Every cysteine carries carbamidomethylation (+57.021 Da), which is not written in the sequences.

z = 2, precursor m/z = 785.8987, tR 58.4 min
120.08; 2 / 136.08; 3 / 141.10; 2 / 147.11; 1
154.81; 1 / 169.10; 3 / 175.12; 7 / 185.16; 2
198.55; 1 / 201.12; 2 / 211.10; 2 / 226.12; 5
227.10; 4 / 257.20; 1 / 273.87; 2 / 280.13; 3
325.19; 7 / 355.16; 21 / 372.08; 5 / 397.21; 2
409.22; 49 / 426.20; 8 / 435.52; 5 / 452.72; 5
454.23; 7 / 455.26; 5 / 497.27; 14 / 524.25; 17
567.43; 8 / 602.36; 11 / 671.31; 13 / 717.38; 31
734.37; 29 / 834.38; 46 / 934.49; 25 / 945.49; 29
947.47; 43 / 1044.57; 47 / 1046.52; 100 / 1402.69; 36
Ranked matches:
  APEQVVLYFN[Deamidated]AYR | 99%
Formula: C74H107N17O21
Theoretical neutral mass: 1569.7827 Da
Intensity explained: 60%
Bond coverage: 9 of 12
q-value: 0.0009
Protein's organism: Chlamydomonas reinhardtii
Order not fixed by the main ion series: A1-P2, E3-Q4, A11-Y12
Ions assigned: 175.12 = y1, 409.22 = y3, 524.25 = y4, 671.31 = y5, 834.38 = y6, 947.47 = y7, 1046.52 = y8, 1402.69 = y11, 169.10 = b2, 426.20 = b4, 280.13 = b3-H2O, 141.10 = a2, 227.10 = internal-PE, 355.16 = internal-PEQ, 454.23 = internal-PEQV, 120.08 = F immonium, 136.08 = Y immonium

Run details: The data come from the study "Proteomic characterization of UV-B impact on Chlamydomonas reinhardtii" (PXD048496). This one is from Chlamydomonas reinhardtii. Sample details: material: cells, membrane-enriched pellet; treatment: control (UV-B blocked); time: 16 h; medium: High Salt Medium. The protease used was trypsin. Instrument for these spectra: Q Exactive HF.